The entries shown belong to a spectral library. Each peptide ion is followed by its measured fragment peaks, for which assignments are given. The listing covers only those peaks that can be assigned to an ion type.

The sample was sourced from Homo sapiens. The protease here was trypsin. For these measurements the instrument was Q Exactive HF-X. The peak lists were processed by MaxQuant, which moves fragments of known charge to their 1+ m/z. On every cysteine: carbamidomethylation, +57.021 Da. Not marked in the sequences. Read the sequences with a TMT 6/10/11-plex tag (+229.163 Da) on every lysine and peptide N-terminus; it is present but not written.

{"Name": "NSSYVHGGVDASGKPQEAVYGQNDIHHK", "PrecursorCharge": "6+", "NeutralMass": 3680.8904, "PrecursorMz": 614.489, "mz_array": [101.071, 102.055, 110.072, 136.076, 186.088, 195.088, 198.124, 226.119, 230.171, 338.136, 355.162, 376.277, 415.288, 426.199, 502.319, 513.336, 518.278, 573.357, 650.396, 653.346, 681.345, 752.415, 763.479, 780.411, 917.472, 974.493, 992.549, 1031.514, 1102.585, 1130.582, 1177.631, 1245.609, 1316.647, 1323.668, 1340.695, 1439.761, 1789.964, 1799.947, 1817.961, 2172.116, 2243.155], "intensity_array": [42, 29, 503, 340, 44, 29, 45, 170, 501, 32, 125, 338, 41, 51, 55, 583, 42, 46, 314, 34, 269, 46, 72, 412, 222, 188, 86, 335, 256, 159, 456, 517, 133, 44, 541, 66, 39, 115, 999, 222, 159], "ion": ["immonium Q", "immonium E", "immonium H", "immonium Y", "int(GQ)", "int(HG)", "int(PQ-CO)", "int(PQ)", "cleaved tag", "int(SSY)", "int(PQE)", "y1", "int(GK)", "int(PQEA)", "int(SGK)", "y2", "b3", "int(ASGK)", "y3", "a4", "b4", "a5", "y4", "b5", "b6", "b7", "y6", "b8", "a9", "b9", "y8", "b10", "b11", "y9-NH3", "y9", "y10", "a14", "b14-H2O", "b14", "b17", "b18"]}
Match confidence: 99%

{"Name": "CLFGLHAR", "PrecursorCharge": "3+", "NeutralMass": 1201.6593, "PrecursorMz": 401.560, "mz_array": [110.071, 112.087, 120.081, 158.093, 175.119, 181.109, 192.112, 209.104, 229.130, 230.171, 246.157, 248.654, 251.151, 308.172, 362.207, 366.189, 379.209, 383.216, 390.202, 475.291, 496.300, 503.286, 536.295, 553.322, 622.359, 650.355, 700.391, 707.376, 1202.672], "intensity_array": [443, 32, 809, 51, 340, 38, 293, 121, 43, 240, 286, 17, 43, 112, 256, 123, 23, 349, 999, 178, 75, 438, 43, 310, 39, 145, 77, 241, 140], "ion": ["immonium H", "immonium R-NH3", "immonium F", "y1-NH3", "y1", "int(HA-CO)", "y3²⁺", "int(HA)", "y2-NH3", "cleaved tag", "y2", "y4²⁺", "int(LH)", "int(GLH)", "a1", "y3-NH3", "int(GLHA)", "y3", "b1", "a2", "y4", "b2", "y5-NH3", "y5", "a3", "b3", "y6", "b4", "precursor"]}
Match confidence: 99%

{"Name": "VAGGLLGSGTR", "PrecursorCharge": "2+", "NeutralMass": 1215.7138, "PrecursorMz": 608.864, "mz_array": [112.087, 158.093, 175.120, 230.171, 301.245, 316.163, 329.240, 400.277, 514.321, 599.409, 627.405, 740.489, 817.455, 888.493], "intensity_array": [58, 90, 330, 999, 122, 35, 123, 47, 69, 37, 134, 41, 49, 139], "ion": ["immonium R-NH3", "y1-NH3", "y1", "cleaved tag", "a1", "y3-NH3", "b1", "b2", "b4", "a5", "b5", "b6", "y9", "y10"]}
Match confidence: 99%